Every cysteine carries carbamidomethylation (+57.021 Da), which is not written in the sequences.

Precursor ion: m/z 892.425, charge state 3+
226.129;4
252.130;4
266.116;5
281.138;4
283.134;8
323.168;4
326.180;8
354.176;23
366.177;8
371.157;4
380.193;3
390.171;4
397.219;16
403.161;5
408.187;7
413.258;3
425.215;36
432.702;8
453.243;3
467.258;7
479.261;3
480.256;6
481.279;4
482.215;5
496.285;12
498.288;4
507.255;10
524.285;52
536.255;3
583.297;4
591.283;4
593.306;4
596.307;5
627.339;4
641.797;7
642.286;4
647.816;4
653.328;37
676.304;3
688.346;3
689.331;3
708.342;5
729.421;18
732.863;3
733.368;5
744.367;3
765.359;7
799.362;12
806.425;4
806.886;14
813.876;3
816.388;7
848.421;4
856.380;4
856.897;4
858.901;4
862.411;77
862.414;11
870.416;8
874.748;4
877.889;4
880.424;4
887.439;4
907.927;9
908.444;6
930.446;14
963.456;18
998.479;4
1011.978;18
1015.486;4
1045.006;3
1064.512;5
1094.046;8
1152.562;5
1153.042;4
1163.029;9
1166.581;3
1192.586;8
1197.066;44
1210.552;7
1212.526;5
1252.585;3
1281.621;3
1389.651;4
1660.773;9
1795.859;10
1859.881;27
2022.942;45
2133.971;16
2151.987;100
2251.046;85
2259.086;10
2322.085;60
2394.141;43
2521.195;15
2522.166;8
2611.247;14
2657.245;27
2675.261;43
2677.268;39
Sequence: GPQAAVEYGAAHGALAM(ox)TTPGDTSMVR (confidence 99%)
Elemental formula: C112H179N33O39S2
Monoisotopic mass: 2674.2479 Da
Share of listed intensity explained: 67%
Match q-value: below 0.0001
From protein: 2-dehydro-3-deoxygluconokinase (CCNA_01563, A0A0H3C7R2)
Species: Caulobacter vibrioides
Residues whose order the peaks leave open: G1-P2, G9-A11, G13-L15, T23-R27
Labelled peaks: b3-NH3 266.116, a4 326.180, b4 354.176, internal TPGD 371.157, a5 397.219, b5-NH3 408.187, b5 425.215, b6-NH3 507.255, b6 524.285, y5 593.306, internal PQAAVE 596.307, y12++ 641.797, b7 653.328, b15-H2O++ 688.346, y13-H2O++ 689.331, y6 708.342, b16++ 732.863, b16++ 13C 733.368, y7 765.359, b8-NH3 799.362, b8 816.388, b9-NH3 856.380, b18++ 856.897, y8 862.411, y19++ 930.446, y9 963.456, y20++ 1011.978, b11 1015.486, y10 1064.512, b12 1152.562, y23-NH3++ 1153.042, y24++ 1197.066, y25-NH3++ 1252.585, y16 1660.773, b19-H2O 1795.859, y19 1859.881, y20 2022.942, y21-H2O 2133.971, y21 2151.987, y22 2251.046, y23 2322.085, y25 2521.195, p 2675.261

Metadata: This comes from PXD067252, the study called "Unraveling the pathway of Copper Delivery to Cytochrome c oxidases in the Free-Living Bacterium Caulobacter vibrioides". The sample analysed here came from Caulobacter vibrioides NA1000. Cleaved with trypsin. Analysis was carried out on timsTOF Pro.